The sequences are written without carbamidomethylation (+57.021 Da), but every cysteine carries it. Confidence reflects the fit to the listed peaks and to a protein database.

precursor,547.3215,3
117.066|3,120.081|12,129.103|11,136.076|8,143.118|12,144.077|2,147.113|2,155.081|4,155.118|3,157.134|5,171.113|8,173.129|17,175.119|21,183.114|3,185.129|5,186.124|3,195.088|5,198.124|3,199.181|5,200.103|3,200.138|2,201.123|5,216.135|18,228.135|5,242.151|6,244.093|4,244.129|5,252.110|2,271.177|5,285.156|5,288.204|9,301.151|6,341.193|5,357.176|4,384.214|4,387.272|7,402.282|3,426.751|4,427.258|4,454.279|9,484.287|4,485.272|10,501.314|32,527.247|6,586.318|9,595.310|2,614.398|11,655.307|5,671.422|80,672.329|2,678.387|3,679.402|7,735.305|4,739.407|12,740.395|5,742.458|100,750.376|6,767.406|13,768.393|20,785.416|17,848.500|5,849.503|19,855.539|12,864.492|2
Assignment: QATKDAGIIAGLNVLR
Chance of being right: 50%
Other candidates: QATKDAGLIAGLNVLR [50%]
I/L variants: identical fragment masses.
Neutral mass: 1638.943 Da
Fragment ions, taking the likeliest candidate:
int. GI-CO 143.118
int. IA-CO 157.134
int. GI 171.113
y1 175.119
int. IA 185.129
b2 200.103
int. LN-CO 200.138
int. KD-CO 216.135
int. LN 228.135
int. AGI 242.151
int. DAG 244.093
int. KD 244.129
y2-NH3 271.177
int. GLN 285.156
y2 288.204
b3 301.151
int. DAGI 357.176
y3 387.272
y4-NH3 484.287
b10^2 485.272
y4 501.314
b5-NH3 527.247
y5 614.398
b7-NH3 655.307
y6 671.422
b7 672.329
y7 742.458
b8-H2O 767.406
b8-NH3 768.393
b8 785.416
y8 855.539

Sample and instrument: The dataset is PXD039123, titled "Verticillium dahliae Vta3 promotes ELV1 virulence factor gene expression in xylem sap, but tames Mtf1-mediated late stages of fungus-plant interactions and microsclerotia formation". The sample under study is from Verticillium dahliae JR2. Mycelium grown 5 days in potato dextrose medium; protein extraction, GFP-Trap agarose pull-down, chloroform-methanol extraction, trypsin digest with RapiGest, StageTip cleanup; nanoLC-MS/MS on Q Exactive HF (HCD), MaxQuant/Perseus label-free analysis. Peptides were produced with trypsin as the protease. What were the spectra measured on? Q Exactive HF. Fragments with a clear isotope pattern were recalculated as singly charged ions.